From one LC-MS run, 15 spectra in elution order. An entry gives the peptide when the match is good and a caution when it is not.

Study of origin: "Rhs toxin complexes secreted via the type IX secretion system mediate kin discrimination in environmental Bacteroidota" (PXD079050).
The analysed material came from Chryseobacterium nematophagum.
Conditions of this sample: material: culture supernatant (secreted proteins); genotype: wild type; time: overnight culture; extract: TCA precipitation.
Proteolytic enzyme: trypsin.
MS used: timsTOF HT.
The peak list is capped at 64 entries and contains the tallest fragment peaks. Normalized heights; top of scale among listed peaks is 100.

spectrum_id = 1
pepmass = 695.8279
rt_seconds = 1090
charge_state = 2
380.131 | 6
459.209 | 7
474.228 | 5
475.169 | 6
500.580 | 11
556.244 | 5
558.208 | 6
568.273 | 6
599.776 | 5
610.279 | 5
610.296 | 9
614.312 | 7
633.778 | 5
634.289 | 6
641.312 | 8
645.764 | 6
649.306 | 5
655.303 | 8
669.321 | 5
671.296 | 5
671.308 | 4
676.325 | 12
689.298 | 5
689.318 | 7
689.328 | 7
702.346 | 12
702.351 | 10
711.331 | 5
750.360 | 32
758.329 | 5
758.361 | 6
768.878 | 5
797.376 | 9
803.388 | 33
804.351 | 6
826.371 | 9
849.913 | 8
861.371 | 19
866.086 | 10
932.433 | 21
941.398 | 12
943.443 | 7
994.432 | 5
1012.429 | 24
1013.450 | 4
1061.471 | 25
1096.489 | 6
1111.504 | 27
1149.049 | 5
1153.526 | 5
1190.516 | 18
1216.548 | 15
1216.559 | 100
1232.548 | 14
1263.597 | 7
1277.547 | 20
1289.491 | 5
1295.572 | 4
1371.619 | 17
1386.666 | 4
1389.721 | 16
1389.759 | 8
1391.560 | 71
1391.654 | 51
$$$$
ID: ISEEETSQQ(+0.98)NPK
Conf.: 45%
Runners-up: ISEEETSQ(+0.98)QNPK, 35%; ISEEETSQQN(+0.98)PK, 15%
Source protein: Uncharacterized protein (D1632_05800, A0A3M7L8V0); Neutral mass: 1389.641 Da
Ions assigned (best match): y7 (803.39), y9 (1061.47), y8 (932.43), y11 (1277.55), y10 (1190.52), y6 (702.35), b4 (459.21), b6 (689.30)

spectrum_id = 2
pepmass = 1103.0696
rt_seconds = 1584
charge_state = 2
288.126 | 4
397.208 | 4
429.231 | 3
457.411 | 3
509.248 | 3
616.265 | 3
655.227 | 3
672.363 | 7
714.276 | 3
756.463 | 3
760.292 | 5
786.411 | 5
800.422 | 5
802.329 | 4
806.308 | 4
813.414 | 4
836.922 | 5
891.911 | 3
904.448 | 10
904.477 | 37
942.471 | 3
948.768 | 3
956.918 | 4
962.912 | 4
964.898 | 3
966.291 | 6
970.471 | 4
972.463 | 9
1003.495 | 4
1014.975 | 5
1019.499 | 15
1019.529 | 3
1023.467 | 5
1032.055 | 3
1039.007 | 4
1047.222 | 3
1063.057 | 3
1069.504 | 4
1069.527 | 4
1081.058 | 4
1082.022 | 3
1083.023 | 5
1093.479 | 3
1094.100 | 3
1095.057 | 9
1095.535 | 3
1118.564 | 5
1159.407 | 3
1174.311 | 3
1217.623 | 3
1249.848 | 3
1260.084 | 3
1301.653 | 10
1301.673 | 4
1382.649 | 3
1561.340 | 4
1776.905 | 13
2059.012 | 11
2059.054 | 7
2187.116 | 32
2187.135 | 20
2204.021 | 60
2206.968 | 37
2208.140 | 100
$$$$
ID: VTIDKDNTTVVN(+0.98)GGGEESKIK
Conf.: 90%
Runners-up: none in contention
Molecular formula: C92H157N25O37; Source protein: Chaperonin GroEL (groL, A0A3M7TK91); Neutral mass: 2204.125 Da; Residues the ladder does not order: V1-D4, K5-D6, G13-I20
Ions assigned: y9 (904.48), y10 (1019.50), y17 (1776.91), b20 (2059.01), b12 (1301.65), b6 (672.36), y11 (1118.56), b7 (786.41), b9-H2O (970.47), y12 (1217.62), b4 (429.23)

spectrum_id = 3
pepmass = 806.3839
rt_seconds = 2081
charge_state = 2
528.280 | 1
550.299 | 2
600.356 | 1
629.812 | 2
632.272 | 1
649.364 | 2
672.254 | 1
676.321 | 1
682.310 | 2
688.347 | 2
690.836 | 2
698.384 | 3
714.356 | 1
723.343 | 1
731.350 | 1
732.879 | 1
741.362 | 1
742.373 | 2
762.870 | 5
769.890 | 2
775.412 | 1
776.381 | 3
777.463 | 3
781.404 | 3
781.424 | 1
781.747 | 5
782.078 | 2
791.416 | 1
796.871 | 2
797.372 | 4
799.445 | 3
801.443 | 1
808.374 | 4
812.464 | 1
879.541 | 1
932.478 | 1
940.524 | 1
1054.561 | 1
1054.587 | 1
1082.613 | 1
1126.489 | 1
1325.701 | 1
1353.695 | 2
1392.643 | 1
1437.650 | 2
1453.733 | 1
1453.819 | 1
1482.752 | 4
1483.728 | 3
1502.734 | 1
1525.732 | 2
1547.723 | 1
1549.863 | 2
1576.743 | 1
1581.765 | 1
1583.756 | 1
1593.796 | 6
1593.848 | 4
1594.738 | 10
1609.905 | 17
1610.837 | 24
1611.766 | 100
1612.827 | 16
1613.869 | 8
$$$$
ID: SPEDQ(+0.98)NYKVFLDR
Conf.: 75%
Runners-up: SPEDQN(+0.98)YKVFLDR, 10%
Neutral mass: 1610.753 Da
Ions assigned (best match): precursor (1611.77), y12²⁺ (762.87), precursor-H2O²⁺ (797.37), y6 (777.46), b12 (1437.65), y5 (649.36), y4 (550.30), y7 (940.52), y8 (1054.56), b6 (672.25), y11²⁺ (714.36)

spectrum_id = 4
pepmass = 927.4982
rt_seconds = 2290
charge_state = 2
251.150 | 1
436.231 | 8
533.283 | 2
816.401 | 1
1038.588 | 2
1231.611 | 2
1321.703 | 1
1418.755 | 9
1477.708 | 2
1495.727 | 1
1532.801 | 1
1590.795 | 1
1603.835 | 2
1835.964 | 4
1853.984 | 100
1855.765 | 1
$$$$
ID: HIANPPADGSSIAYTLVK
Conf.: 90%
Runners-up: none in contention
Molecular formula: C83H132N22O26; Neutral mass: 1852.982 Da; Residues the ladder does not order: H1-I2, P6-D8, G9-A13, Y14-T15, L16-K18
Ions assigned: precursor (1853.98), y14 (1418.76), b4 (436.23), b13 (1231.61), y16 (1603.84), y10 (1038.59), b15-H2O (1477.71), b5 (533.28), y13 (1321.70), b16-H2O (1590.80), b2 (251.15), b15 (1495.73), y15 (1532.80), b8 (816.40)

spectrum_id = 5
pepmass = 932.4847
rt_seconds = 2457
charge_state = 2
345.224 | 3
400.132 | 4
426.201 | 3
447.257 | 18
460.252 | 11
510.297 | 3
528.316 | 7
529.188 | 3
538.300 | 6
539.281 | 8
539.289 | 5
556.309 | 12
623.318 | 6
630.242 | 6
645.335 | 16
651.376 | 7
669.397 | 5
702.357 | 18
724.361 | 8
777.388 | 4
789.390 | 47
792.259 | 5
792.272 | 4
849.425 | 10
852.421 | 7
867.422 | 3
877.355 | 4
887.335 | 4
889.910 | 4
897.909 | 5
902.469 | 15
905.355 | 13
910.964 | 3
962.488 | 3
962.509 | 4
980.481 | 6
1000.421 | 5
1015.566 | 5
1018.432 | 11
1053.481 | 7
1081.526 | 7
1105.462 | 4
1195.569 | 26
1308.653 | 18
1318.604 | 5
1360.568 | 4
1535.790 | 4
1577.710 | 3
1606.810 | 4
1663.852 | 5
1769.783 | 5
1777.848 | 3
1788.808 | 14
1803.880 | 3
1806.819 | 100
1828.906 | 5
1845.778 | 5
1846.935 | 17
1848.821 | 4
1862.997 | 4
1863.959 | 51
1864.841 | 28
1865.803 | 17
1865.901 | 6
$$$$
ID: SLGANIINTQQTYN(+0.98)GLR
Conf.: 98%
Runners-up: none in contention
Molecular formula: C79H130N24O28; Neutral mass: 1862.955 Da; Residues the ladder does not order: S1-L2, N5-I6, G15-R17
Ions assigned: precursor (1863.96), y10 (1195.57), y11 (1308.65), b6 (556.31), y4 (460.25), y6 (724.36), b6-NH3 (539.28), y9 (1081.53), a6 (528.32), y7 (852.42), b7-H2O (651.38), y5 (623.32), b6-H2O (538.30), y8 (980.48), y15 (1663.85), b7 (669.40), y13 (1535.79), y14 (1606.81), b5-NH3 (426.20), y3 (345.22)

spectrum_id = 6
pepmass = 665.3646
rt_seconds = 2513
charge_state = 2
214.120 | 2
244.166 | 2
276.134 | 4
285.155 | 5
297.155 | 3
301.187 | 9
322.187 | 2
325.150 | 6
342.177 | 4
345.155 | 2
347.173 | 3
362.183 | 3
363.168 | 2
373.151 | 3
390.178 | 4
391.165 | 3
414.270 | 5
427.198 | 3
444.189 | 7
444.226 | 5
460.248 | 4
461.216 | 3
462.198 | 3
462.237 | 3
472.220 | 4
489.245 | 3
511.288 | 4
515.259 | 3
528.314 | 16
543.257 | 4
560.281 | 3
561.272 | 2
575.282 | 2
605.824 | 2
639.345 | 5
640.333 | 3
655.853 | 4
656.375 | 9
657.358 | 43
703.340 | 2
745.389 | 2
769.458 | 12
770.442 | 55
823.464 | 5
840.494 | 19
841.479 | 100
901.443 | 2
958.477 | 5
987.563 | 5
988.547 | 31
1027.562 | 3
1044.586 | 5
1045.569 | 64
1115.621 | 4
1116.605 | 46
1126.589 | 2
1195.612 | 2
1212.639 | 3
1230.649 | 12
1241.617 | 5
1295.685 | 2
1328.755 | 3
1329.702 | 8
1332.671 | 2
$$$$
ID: VNAGFAIQ(+0.98)NLGPK
Conf.: 99%
Runners-up: none in contention
Molecular formula: C60H96N16O18; Source protein: Type IX secretion system protein PorV domain-containing protein (D1631_08170, A0A3M7LDE2); Neutral mass: 1328.715 Da; Residues the ladder does not order: P12-K13
Ions assigned: y8 (841.48), y10 (1045.57), y7 (770.44), y11 (1116.61), y6 (657.36), y9 (988.55), y5 (528.31), y12 (1230.65), y3 (301.19), b4-NH3 (325.15), y4 (414.27), b3 (285.16), internal NAGF (390.18), b4 (342.18), internal AGF (276.13), y5-NH3 (511.29), b6-NH3 (543.26), b5-NH3 (472.22), internal AGFA (347.17), b6 (560.28), b5 (489.25), y6-NH3 (640.33), b2 (214.12), y2 (244.17)

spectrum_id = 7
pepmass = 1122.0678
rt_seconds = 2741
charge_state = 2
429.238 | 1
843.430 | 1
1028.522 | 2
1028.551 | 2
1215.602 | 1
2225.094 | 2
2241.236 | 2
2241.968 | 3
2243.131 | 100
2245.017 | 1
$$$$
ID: VIQ(+0.98)SIKNEDPQFVN(+0.98)YFTAK
Conf.: 40%
Runners-up: VIQSIKN(+0.98)EDPQFVN(+0.98)YFTAK, 5%; VIQ(+0.98)SIKNEDPQ(+0.98)FVNYFTAK, 5%
Neutral mass: 2242.121 Da
Ions assigned (best match): precursor (2243.13), b9 (1028.52), y10 (1215.60), b4 (429.24), y7 (843.43)

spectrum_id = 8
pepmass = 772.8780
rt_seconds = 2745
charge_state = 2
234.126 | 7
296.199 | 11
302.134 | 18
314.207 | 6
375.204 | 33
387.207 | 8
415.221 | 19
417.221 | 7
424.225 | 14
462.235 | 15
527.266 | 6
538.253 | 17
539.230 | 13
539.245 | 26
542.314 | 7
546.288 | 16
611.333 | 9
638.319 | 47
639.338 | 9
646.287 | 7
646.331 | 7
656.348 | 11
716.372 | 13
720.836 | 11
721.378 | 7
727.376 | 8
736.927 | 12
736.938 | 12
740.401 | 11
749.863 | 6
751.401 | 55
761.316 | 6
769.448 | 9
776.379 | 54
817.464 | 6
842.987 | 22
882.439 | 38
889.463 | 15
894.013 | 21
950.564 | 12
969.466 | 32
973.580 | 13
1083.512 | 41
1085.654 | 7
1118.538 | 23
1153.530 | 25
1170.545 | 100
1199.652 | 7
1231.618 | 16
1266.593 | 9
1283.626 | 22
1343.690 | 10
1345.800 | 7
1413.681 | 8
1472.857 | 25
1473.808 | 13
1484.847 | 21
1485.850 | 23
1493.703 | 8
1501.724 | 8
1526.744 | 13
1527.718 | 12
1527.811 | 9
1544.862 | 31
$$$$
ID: NFLSNSMLVN(+0.98)NYK
Conf.: 90%
Runners-up: NFLSNSMLVNN(+0.98)YK, 10%
Molecular formula: C68H105N17O22S; Source protein: Streptolysin O (D1632_04105, A0A3M7LGB3); Neutral mass: 1543.741 Da; Residues the ladder does not order: N1-F2, N11-K13
Ions assigned (best match): y10 (1170.55), y6 (751.40), y5 (638.32), y9 (1083.51), y7 (882.44), b3 (375.20), y8 (969.47), y4 (539.25), y10-NH3 (1153.53), y11 (1283.63), b4 (462.24), y3 (424.23), y11-NH3 (1266.59), y12-NH3 (1413.68), a2 (234.13), b6-NH3 (646.29)

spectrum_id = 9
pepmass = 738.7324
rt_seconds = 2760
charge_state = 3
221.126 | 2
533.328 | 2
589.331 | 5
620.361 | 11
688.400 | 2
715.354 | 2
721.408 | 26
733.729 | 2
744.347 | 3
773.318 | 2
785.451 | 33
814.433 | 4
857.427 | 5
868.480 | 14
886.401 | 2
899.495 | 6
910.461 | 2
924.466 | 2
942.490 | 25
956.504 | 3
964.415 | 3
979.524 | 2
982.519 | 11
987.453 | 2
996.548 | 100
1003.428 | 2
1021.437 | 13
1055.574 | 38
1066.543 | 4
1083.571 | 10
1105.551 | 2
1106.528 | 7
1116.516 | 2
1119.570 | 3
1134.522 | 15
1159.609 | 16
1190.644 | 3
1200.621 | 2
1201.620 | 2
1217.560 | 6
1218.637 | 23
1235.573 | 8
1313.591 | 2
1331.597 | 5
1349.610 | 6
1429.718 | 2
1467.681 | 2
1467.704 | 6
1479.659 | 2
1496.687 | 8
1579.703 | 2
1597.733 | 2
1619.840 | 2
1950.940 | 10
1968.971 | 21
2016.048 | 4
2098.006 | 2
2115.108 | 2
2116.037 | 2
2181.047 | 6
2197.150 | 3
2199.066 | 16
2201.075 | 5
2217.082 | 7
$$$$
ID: VVGSKDEVQLYPNPVSDVLR
Conf.: 99%
Runners-up: none in contention
Molecular formula: C98H160N26O32; Neutral mass: 2213.175 Da; Residues the ladder does not order: G3-V8, S16-R20
Ions assigned: y9 (996.55), b10 (1055.57), y7 (785.45), b9 (942.49), b11 (1218.64), y10 (1159.61), y8 (899.50), y5 (589.33), b8 (814.43), y18 (2016.05), a11 (1190.64), y6 (688.40), b11-NH3 (1201.62), y9-NH3 (979.52), b11-H2O (1200.62), y19 (2115.11)

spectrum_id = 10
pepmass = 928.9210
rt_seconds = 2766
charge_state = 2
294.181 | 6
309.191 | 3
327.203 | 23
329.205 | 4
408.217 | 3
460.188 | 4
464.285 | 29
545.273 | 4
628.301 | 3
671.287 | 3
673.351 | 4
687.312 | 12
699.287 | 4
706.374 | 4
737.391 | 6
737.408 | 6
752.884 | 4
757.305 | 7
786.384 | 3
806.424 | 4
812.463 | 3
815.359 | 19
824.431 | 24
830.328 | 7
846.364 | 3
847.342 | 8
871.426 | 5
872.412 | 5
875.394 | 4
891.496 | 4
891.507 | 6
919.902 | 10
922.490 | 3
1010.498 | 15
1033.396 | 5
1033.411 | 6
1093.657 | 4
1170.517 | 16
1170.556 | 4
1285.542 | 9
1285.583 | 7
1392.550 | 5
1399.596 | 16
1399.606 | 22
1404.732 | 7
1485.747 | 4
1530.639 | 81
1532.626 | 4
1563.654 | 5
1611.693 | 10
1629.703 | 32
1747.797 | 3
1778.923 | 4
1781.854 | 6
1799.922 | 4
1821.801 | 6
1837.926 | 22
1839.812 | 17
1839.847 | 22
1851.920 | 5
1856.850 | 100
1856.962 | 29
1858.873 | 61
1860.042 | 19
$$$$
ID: NLVMNN(+0.98)C(+57.02)GESC(+57.02)IGIFK
Conf.: 90%
Runners-up: NLVMN(+0.98)NC(+57.02)GESC(+57.02)IGIFK, 10%
Molecular formula: C77H125N21O26S3; Neutral mass: 1855.827 Da; Residues the ladder does not order: N1-L2, G8-E9, C11-I12, G13-I14, F15-K16
Ions assigned (best match): y13 (1530.64), y14 (1629.70), y4 (464.29), y7 (824.43), b3 (327.20), y14²⁺ (815.36), y10 (1170.52), y12 (1399.60), y9 (1010.50), b6 (687.31), y14-H2O (1611.69), y11 (1285.54), b7 (847.34), y13-NH3²⁺ (757.31), y2 (294.18), b9 (1033.41), y6 (737.41), b14 (1563.65), internal VMNN(+0.98) (460.19), y7-H2O (806.42), b3-H2O (309.19)

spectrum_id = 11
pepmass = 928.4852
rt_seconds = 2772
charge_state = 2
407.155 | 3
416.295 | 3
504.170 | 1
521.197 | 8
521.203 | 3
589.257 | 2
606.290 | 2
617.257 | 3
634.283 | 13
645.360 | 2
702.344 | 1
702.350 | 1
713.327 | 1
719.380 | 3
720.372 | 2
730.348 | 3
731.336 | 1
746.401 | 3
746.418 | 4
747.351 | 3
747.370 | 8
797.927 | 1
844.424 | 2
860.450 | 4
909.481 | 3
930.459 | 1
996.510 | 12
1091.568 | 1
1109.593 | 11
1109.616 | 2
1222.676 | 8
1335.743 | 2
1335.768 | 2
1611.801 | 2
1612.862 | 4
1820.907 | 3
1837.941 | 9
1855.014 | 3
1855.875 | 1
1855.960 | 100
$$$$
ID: NQ(+0.98)YNILLSYTNDIRK
Conf.: 45%
Runners-up: NQ(+0.98)YNLLLSYTNDIRK, 45%; N(+0.98)QYNILLSYTNDIRK, 5%
Neutral mass: 1854.956 Da
Ions assigned (best match): precursor (1855.96), b5 (634.28), y8 (996.51), y9 (1109.59), b4 (521.20), y10 (1222.68), b6 (747.37), y13 (1612.86), y6 (746.42), b7 (860.45), y3 (416.30), y7 (909.48), b5-NH3 (617.26), b6-NH3 (730.35), b3 (407.16), a5 (606.29), y5 (645.36), y11 (1335.77), b8-NH3 (930.46), b4-NH3 (504.17), y9-H2O (1091.57), y13-H2O²⁺ (797.93)

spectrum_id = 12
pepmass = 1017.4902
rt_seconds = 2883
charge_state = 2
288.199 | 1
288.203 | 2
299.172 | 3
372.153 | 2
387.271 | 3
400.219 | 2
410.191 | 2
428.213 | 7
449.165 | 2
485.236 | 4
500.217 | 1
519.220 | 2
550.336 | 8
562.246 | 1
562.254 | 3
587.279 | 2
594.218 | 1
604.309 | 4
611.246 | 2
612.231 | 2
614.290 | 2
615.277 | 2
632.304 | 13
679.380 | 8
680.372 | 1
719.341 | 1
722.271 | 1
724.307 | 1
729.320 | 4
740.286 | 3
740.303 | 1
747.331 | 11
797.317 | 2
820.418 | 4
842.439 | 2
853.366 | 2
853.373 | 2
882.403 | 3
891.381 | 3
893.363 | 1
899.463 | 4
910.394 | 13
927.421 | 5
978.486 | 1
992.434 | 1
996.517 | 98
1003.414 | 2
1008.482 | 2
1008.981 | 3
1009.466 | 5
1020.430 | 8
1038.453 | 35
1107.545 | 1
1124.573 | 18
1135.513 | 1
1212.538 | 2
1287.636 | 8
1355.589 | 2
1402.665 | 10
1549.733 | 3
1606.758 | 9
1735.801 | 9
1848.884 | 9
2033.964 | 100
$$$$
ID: GQIEGFDYQPGYEYVLR
Conf.: 99%
Runners-up: none in contention
Molecular formula: C94H132N22O29; Source protein: DUF4377 domain-containing protein (D1632_13640, A0A3M7LC77); Neutral mass: 2032.966 Da; Residues the ladder does not order: G1-Q2, L16-R17
Ions assigned: precursor (2033.96), y8 (996.52), b9 (1038.45), y9 (1124.57), b8 (910.39), b6 (632.30), b7 (747.33), y11 (1402.67), y15 (1848.88), y13 (1606.76), y14 (1735.80), y10 (1287.64), y4 (550.34), y5 (679.38), b4 (428.21), y7 (899.46), a6 (604.31), b5 (485.24), b7-H2O (729.32), b3 (299.17), y12 (1549.73), a8 (882.40), precursor-H2O²⁺ iso1 (1008.98), y3 (387.27), y6 (842.44), b6-H2O (614.29), b6-NH3 (615.28), a4 (400.22), precursor-H2O²⁺ (1008.48), internal EGFD (449.17), b12 (1355.59), y2 (288.20), b10 (1135.51), b8-NH3 (893.36), y9-NH3 (1107.55), a7 (719.34)

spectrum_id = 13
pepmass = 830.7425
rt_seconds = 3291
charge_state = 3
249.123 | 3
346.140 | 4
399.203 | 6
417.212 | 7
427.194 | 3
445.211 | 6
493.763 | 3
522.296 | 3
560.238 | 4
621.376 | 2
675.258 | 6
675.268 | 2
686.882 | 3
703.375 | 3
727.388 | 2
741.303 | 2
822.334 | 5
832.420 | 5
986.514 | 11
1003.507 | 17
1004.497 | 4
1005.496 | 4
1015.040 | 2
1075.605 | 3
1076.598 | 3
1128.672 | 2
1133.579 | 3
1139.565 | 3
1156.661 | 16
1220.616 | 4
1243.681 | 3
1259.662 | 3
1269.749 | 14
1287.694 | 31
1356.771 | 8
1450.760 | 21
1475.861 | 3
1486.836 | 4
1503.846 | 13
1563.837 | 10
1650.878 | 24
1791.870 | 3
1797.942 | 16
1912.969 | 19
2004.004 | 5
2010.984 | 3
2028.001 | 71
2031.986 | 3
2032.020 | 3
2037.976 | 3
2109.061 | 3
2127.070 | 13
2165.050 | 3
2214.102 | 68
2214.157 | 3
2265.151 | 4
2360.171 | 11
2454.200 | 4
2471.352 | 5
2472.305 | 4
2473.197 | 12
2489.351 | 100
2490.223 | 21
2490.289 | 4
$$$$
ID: EFSVDDFSLYPNPAKN(+0.98)ELYLK
Conf.: 80%
Runners-up: EFSVDDFSLYPN(+0.98)PAKNELYLK, 10%
Source protein: Aminopeptidase N (D1632_13225, A0A3M7L965); Neutral mass: 2489.206 Da
Ions assigned (best match): y17 (2028.00), y19 (2214.10), y11 (1287.69), y14 (1650.88), precursor (2490.22), y12 (1450.76), y16 (1912.97), y15 (1797.94), y18 (2127.07), y13 (1563.84), b4-H2O (445.21), b6-H2O (675.26), b7-H2O (822.33), b5-H2O (560.24), b3-H2O (346.14), y17-H2O²⁺ (1005.50), y18-H2O (2109.06), a2 (249.12), y9 (1076.60), y17-NH3 (2010.98)

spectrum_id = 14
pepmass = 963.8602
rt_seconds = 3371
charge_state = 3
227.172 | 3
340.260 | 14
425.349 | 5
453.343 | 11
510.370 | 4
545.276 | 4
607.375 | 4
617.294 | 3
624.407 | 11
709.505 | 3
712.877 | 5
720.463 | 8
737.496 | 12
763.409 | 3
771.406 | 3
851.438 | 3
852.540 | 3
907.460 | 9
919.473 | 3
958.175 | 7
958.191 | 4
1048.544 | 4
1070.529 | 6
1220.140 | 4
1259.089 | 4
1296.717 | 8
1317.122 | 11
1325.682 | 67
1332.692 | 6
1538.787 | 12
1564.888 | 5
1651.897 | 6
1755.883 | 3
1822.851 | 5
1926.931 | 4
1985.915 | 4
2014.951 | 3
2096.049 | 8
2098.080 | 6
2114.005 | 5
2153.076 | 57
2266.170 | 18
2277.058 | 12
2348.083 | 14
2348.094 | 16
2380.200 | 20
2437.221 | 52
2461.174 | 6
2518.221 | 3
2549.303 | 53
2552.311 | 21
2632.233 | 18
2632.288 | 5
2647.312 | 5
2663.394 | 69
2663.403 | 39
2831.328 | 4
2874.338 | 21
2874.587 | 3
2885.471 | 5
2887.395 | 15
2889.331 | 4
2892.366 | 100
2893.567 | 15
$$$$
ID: IIILGNLGGSNWINVPNN(+0.98)GRVEVGPTGK
Conf.: 30%
Runners-up: IIILGNLGGSNWINVPN(+0.98)NGRVEVGPTGK, 10%
Neutral mass: 2888.559 Da
Ions assigned (best match): y26 (2663.39), y13 (1325.68), y21 (2153.08), y24 (2437.22), y23 (2380.20), y22 (2266.17), b3 (340.26), b7 (737.50), y15 (1538.79), b6 (624.41), b4 (453.34), y20 (2096.05), b7-NH3 (720.46), precursor-NH3³⁺ (958.18), y16 (1651.90), y14²⁺ (712.88), a4 (425.35), b15 (1564.89), y20²⁺ (1048.54), b6-NH3 (607.38), b5 (510.37), y17²⁺ (919.47), b2 (227.17)

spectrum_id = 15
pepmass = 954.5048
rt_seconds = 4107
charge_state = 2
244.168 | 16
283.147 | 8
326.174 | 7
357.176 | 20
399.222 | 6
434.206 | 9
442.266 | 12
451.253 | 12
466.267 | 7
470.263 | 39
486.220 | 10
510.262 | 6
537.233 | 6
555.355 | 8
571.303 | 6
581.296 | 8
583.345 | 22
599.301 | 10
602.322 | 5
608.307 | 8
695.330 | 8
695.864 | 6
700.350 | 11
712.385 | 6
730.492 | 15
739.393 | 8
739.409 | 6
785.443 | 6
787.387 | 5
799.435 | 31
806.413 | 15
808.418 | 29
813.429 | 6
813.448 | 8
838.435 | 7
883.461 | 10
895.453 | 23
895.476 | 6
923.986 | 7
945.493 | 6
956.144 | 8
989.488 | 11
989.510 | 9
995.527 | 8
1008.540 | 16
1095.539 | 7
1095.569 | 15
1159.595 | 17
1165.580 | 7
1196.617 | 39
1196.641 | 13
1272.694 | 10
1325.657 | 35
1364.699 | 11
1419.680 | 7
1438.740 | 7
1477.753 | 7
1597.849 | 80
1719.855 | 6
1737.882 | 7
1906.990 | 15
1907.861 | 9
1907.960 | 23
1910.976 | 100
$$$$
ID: YFPEVLGLMSDAIIN(+0.98)PK
Conf.: 45%
Runners-up: none in contention
Neutral mass: 1906.995 Da
Ions assigned: y15 (1597.85), y15²⁺ (799.44), y11 (1159.60), y2 (244.17), b7 (806.41), y9 (989.49), y12 (1272.69), a2 (283.15), internal PEV (326.17), internal EVLG (399.22), y11-H2O²⁺ (571.30), b4 (537.23), precursor-H2O²⁺ (945.49)